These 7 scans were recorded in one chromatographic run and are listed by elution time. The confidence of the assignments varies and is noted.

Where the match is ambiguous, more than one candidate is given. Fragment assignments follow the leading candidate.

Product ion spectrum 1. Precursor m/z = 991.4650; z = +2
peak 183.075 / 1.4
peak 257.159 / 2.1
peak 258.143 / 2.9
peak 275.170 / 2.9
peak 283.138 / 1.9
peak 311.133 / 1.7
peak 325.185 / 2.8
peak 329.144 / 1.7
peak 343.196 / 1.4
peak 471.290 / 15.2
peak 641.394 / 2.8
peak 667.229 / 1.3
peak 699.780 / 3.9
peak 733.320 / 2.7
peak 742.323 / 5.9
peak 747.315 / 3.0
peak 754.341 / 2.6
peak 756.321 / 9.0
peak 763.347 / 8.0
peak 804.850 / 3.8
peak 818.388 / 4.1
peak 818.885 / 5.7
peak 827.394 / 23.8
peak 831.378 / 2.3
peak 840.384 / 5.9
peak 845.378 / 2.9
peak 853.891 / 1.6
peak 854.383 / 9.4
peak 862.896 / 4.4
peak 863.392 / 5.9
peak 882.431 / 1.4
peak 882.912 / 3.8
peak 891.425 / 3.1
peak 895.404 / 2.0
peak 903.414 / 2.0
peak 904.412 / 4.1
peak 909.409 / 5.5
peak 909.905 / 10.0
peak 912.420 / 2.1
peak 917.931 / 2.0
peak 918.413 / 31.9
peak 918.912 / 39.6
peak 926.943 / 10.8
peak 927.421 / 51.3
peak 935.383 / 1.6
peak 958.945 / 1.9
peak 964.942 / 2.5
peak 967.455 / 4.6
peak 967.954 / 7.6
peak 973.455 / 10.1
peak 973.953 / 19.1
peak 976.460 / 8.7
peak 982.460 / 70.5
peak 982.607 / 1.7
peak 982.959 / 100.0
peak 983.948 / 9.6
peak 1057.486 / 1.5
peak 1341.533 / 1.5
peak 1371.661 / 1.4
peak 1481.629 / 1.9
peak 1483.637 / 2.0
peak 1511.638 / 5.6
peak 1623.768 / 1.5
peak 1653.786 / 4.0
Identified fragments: no assignments
Peptide matches: none found
Measured neutral mass: 1980.915 Da

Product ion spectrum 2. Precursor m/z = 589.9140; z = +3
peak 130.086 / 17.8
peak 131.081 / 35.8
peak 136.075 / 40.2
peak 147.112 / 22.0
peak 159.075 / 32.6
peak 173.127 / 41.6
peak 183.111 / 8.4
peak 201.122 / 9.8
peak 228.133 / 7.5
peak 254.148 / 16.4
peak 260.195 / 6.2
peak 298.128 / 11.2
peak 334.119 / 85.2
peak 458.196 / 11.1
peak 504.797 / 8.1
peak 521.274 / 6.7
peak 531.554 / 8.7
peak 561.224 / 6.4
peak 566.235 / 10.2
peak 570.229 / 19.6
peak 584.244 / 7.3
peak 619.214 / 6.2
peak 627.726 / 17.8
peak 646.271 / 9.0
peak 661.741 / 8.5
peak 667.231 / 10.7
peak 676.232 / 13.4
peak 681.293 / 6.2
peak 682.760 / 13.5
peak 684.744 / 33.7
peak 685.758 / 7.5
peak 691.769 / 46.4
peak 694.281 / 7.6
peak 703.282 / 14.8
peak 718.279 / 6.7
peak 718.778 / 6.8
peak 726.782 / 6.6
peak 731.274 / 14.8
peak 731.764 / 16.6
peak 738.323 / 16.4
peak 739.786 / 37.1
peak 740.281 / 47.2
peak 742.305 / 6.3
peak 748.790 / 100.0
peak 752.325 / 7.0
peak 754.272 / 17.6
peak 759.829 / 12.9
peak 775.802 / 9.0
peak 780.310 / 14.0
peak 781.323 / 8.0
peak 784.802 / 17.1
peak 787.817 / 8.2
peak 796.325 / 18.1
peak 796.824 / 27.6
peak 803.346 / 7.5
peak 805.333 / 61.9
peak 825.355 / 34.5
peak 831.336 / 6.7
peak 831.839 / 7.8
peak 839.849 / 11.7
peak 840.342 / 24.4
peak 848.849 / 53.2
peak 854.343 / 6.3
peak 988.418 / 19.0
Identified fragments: {"147.112": "y1+ +K", "260.195": "y2+ +L", "521.274": "y4+ +C(+57.02)T", "738.323": "y6+ +GC(+57.02)", "825.355": "y7+ +S", "988.418": "y8+ +Y", "691.769": "y12++", "748.790": "y13++ +N", "805.333": "y14++ +L", "848.849": "y15++ +S", "566.235": "y15+++", "159.075": "b2+ +AS", "667.231": "b7+", "780.310": "b8+ +I", "130.086": "y1-NH3+", "682.760": "y12-H2O++", "739.786": "y13-H2O++", "740.281": "y13-NH3++", "796.325": "y14-H2O++", "796.824": "y14-NH3++", "839.849": "y15-H2O++", "840.342": "y15-NH3++", "254.148": "b3-H2O+", "131.081": "a2+", "752.325": "a8+", "173.127": "int. SL-CO", "183.111": "int. SL-H2O", "201.122": "int. SL", "228.133": "int. LN", "136.075": "Y immonium"}
Peptide matches:
#1 ASLNGADIYSGC(+57.02)C(+57.02)TLK and a calcium ion in place of two protons (+37.947 Da), position not fixed by the fragments (prob. 90%)
Measured neutral mass: 1766.720 Da

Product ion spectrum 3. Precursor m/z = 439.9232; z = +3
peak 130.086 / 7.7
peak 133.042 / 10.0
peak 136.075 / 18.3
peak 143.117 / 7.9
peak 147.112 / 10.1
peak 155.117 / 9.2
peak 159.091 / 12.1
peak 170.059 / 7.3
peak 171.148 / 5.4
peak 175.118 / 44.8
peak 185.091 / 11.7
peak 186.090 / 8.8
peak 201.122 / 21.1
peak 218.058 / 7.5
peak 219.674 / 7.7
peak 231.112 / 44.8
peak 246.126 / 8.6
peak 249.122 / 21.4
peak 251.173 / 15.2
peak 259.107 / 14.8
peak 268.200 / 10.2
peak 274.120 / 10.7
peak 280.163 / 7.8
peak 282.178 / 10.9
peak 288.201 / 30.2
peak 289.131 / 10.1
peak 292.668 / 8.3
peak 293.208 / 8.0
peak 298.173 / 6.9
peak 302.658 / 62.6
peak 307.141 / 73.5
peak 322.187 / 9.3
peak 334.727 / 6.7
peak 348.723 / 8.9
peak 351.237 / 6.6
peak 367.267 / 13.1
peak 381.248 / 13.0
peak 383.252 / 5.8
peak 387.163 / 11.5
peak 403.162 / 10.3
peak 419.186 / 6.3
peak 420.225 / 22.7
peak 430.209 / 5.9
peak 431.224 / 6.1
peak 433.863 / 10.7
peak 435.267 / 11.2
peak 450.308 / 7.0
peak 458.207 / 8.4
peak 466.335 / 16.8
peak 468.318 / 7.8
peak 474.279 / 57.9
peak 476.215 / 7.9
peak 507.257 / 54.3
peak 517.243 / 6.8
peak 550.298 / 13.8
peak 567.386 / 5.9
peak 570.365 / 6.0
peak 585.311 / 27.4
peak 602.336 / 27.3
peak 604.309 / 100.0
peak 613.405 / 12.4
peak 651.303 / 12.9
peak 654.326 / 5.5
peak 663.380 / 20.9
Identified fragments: {"147.112": "y1+ +K", "307.141": "y2+ +C(+57.02)", "420.225": "y3+ +I", "507.257": "y4+ +S", "604.309": "y5+ +P", "302.658": "y5++", "268.200": "b2+ +(+26.02)-IK", "367.267": "b3+ +V", "466.335": "b4+ +V", "613.405": "b5+ +F", "130.086": "y1-NH3+", "289.131": "y2-H2O+", "251.173": "b2-NH3+", "348.723": "b6-H2O++", "280.163": "int. PSI-H2O", "298.173": "int. PSI", "458.207": "int. PSIC(+57.02)", "133.042": "C(cam) immonium"}
Peptide matches:
#1 (+26.02)-IKVVFTPSIC(+57.02)K (prob. 85%)
Share of listed intensity explained: 42%
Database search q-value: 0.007
Measured neutral mass: 1316.748 Da

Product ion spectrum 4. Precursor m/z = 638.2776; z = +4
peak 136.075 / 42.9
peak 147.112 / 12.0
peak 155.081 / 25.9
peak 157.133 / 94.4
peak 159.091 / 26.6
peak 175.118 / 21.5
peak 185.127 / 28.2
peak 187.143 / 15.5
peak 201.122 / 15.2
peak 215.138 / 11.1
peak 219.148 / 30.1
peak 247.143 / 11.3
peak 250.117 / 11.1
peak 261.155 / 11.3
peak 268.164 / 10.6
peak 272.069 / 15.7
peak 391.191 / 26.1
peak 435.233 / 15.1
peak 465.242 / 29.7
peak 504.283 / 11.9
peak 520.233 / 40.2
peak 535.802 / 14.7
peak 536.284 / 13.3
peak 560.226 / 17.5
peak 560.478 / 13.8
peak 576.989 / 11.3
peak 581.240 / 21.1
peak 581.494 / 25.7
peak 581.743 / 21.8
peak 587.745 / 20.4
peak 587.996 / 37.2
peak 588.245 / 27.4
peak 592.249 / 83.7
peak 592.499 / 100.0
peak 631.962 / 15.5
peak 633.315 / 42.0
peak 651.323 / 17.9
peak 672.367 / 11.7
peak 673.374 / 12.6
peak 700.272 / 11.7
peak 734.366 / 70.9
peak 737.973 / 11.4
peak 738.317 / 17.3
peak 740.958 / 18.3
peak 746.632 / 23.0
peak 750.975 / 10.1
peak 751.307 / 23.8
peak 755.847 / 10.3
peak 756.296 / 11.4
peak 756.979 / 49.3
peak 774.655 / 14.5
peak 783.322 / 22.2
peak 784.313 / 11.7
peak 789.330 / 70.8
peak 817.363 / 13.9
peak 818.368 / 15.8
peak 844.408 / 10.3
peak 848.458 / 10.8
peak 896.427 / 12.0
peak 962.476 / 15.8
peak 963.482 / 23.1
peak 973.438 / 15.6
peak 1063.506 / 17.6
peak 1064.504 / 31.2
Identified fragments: {"147.112": "y1+ +K", "261.155": "y2+ +N", "465.242": "y4+ +GF", "651.323": "y5+ +W", "896.427": "y8+ +GTS", "700.272": "y18+++", "737.973": "y19+++ +L", "756.979": "y20+++ +G", "789.330": "y21+++ +P", "592.249": "y21++++", "185.127": "b2+ +AL", "391.191": "y3-NH3+", "157.133": "a2+", "268.164": "int. LPG", "159.091": "W immonium", "592.499": "y21++++ 13C"}
Peptide matches:
#1 ALPGLSKQEDC(+57.02)C(+57.02)GTVGTSWGFNK with a calcium ion in place of two protons (+37.947 Da) (unlocalised) (prob. 40%)
Measured neutral mass: 2549.081 Da

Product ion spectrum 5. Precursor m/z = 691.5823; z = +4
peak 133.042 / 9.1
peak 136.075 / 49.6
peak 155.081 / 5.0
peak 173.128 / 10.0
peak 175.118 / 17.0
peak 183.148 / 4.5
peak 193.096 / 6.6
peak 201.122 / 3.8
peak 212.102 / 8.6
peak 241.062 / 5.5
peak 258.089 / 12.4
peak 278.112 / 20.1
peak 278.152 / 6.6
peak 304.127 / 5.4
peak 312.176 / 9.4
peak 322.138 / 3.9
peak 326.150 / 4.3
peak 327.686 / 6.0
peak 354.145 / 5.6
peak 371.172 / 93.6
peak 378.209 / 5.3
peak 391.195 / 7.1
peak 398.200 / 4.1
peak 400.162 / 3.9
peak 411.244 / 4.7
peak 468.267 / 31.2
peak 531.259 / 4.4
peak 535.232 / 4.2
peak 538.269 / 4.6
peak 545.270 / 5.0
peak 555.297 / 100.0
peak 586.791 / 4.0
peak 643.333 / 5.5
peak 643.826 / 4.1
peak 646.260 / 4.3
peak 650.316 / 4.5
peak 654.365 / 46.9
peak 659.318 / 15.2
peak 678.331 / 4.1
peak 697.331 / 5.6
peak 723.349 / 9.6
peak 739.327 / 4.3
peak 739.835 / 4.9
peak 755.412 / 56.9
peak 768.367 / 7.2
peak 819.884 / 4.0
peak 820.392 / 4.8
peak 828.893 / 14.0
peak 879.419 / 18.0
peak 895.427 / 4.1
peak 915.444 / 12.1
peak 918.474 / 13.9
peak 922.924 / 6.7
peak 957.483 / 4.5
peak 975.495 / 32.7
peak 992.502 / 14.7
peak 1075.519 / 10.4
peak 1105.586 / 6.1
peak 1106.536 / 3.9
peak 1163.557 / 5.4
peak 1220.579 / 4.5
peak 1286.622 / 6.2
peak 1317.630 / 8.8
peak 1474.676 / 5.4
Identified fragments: {"175.118": "y1+ +R", "312.176": "y2+ +H", "411.244": "y3+ +V", "468.267": "y4+ +G", "555.297": "y5+ +S", "278.152": "y5++", "654.365": "y6+ +V", "327.686": "y6++", "755.412": "y7+ +T", "378.209": "y7++", "918.474": "y8+ +Y", "975.495": "y9+ +G", "1106.536": "y10+ +M", "1163.557": "y11+ +G", "1220.579": "y12+ +G", "1317.630": "y13+ +P", "659.318": "y13++", "739.327": "y14++ +C(+57.02)", "258.089": "b2+ +C(+57.02)P", "371.172": "b3+ +L", "697.331": "b7+", "768.367": "b8+ +A", "586.791": "b11++ +FKE", "643.333": "b12++ +I", "723.349": "b13++ +C(+57.02)", "828.893": "b16++ +PGG", "922.924": "b18++ +MG", "538.269": "y5-NH3+", "957.483": "y9-H2O+", "650.316": "y13-H2O++", "819.884": "b16-H2O++", "133.042": "a1+", "155.081": "int. PG", "173.128": "int. TV-CO", "201.122": "int. TV", "212.102": "int. PGG", "304.127": "int. GYT-H2O", "322.138": "int. GYT", "391.195": "int. TAAF", "398.200": "int. PGTAA", "400.162": "int. PGGMG", "531.259": "int. KEIC(+57.02)", "545.270": "int. PGTAAF", "136.075": "Y immonium", "820.392": "b16-H2O++ 13C"}
Peptide matches:
#1 C(+57.02)PLPGTAAFKEIC(+57.02)PGGMGYTVSGVHR at M+1 (prob. 99%)
Share of listed intensity explained: 82%
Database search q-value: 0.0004
Measured neutral mass: 2762.300 Da (M+1 peak)

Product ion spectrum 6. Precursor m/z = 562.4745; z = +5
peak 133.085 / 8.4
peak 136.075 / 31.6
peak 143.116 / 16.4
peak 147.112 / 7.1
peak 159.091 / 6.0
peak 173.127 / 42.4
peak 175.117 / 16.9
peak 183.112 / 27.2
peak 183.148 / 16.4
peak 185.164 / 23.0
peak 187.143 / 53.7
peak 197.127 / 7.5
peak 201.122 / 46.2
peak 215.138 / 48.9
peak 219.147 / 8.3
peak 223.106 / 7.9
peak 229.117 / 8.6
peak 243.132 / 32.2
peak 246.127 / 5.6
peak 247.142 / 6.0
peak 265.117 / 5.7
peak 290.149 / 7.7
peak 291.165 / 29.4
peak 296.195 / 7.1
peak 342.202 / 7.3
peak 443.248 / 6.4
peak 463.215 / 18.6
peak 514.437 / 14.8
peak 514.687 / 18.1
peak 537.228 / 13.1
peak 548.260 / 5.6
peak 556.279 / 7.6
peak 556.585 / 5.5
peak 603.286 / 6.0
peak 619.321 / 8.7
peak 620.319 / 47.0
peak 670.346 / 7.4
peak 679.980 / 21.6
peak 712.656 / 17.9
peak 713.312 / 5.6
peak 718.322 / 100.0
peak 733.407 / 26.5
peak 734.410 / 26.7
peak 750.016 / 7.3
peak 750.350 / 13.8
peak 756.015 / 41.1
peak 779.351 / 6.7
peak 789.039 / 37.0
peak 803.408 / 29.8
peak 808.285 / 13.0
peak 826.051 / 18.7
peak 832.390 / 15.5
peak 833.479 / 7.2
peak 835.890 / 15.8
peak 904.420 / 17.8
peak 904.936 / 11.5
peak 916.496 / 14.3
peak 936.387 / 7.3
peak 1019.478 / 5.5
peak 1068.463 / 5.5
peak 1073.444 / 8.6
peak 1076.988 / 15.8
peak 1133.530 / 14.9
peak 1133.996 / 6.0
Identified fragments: {"147.112": "y1+ +K", "291.165": "y3+ +GS", "463.215": "y5+ +GD", "808.285": "y8+ +DDD", "936.387": "y9+ +K", "1073.444": "y10+ +H", "537.228": "y10++", "779.351": "y14++", "835.890": "y15++ +L", "904.420": "y16++ +H", "603.286": "y16+++", "1019.478": "y18++ +TE", "679.980": "y18+++", "1076.988": "y19++ +D", "718.322": "y19+++", "1133.530": "y20++ +I", "756.015": "y20+++", "789.039": "y21+++ +V", "201.122": "b2+ +VT", "443.248": "b4+ +LE", "223.106": "y5-H2O++", "1068.463": "y19-NH3++", "183.112": "b2-H2O+", "296.195": "b3-H2O+", "173.127": "a2+", "187.143": "int. TL-CO", "197.127": "int. TL-H2O", "215.138": "int. TL", "229.117": "int. EV", "243.132": "int. LE", "342.202": "int. LEV"}
Peptide matches:
#1 VTLEVIDTEHLEELLHKDDDGDGSK at M+1 (prob. 99%)
Share of listed intensity explained: 59%
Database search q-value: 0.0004
Measured neutral mass: 2807.336 Da (M+1 peak)

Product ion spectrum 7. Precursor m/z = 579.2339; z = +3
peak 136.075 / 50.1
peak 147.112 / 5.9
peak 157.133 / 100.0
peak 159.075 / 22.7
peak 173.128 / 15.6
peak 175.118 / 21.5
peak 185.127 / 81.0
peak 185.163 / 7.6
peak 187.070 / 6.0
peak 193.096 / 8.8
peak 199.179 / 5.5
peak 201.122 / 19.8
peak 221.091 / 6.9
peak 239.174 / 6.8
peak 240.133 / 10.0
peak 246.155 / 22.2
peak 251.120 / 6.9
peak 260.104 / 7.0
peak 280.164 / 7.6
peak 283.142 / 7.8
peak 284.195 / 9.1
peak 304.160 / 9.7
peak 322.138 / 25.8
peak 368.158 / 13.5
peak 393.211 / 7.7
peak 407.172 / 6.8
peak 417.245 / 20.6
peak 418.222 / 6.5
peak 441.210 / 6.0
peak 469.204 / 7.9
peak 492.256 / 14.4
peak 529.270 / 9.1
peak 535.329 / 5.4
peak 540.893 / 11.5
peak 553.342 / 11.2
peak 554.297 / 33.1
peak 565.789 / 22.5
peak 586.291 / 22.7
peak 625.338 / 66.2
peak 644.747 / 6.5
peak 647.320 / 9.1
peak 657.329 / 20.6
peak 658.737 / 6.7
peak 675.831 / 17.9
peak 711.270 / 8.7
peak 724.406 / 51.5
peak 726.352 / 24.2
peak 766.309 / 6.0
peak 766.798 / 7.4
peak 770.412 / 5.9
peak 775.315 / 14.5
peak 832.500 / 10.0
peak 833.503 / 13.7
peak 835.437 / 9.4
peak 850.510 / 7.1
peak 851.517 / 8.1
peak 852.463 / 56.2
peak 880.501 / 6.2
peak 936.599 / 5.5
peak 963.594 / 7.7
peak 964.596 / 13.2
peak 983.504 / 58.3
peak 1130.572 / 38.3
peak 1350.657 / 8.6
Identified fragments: no assignments
Peptide matches: no reliable match
Measured neutral mass: 1734.680 Da

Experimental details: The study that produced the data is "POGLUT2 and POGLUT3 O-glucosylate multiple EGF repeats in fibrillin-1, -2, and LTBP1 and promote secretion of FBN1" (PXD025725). The sample was obtained from Homo sapiens. The digestion used trypsin. These are HCD spectra acquired on Q Exactive.